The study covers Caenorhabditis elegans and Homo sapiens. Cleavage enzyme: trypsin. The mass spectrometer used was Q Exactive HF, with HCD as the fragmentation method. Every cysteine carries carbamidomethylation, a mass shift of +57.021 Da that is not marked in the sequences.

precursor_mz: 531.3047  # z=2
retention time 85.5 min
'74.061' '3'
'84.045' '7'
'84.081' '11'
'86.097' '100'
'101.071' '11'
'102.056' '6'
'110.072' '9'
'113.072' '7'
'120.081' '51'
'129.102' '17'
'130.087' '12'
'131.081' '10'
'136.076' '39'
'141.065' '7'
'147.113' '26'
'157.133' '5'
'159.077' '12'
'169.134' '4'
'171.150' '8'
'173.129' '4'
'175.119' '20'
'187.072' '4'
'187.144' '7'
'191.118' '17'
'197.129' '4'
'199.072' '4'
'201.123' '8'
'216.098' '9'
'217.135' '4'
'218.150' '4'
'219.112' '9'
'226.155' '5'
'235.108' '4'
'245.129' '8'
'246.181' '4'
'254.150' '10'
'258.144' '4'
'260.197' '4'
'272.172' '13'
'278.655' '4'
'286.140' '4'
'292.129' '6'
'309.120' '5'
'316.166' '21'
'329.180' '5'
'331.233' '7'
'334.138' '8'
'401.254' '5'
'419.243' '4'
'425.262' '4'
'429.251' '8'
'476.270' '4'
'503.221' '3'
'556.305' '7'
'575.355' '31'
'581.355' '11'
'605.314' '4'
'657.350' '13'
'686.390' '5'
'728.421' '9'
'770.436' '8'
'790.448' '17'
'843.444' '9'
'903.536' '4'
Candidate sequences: {"GTISQPFAIK": "confident"}
Monoisotopic mass: 1060.5917 Da
Mass error: +3.0 ppm
Explained intensity: 63%
Bonds covered: 6 of 9
Protein match: Mitochondrial Ribosomal Protein, Small (mrps-21, Q9GYI2)
Neutral mass: 1060.595 Da
Residues the ladder does not order: G1-T2, S4-Q5, P6-F7
Fragment ions:
  74.061 immonium T
  84.045 immonium Q-NH3
  84.081 immonium K-NH3
  86.097 immonium L/I
  101.071 immonium Q
  120.081 immonium F
  129.102 y1-H2O
  130.087 y1-NH3
  131.081 a2
  141.065 b2-H2O
  147.113 y1
  159.077 b2
  173.129 int. IS-CO
  191.118 int. FA-CO
  201.123 int. IS
  216.098 int. SQ
  217.135 int. PF-CO
  219.112 int. FA
  245.129 int. PF
  254.150 b3-H2O
  260.197 y2
  316.166 int. PFA
  329.180 int. ISQ
  331.233 y3
  429.251 int. PFAI
  575.355 y5
  686.390 y6-NH3
  790.448 y7
  903.536 y8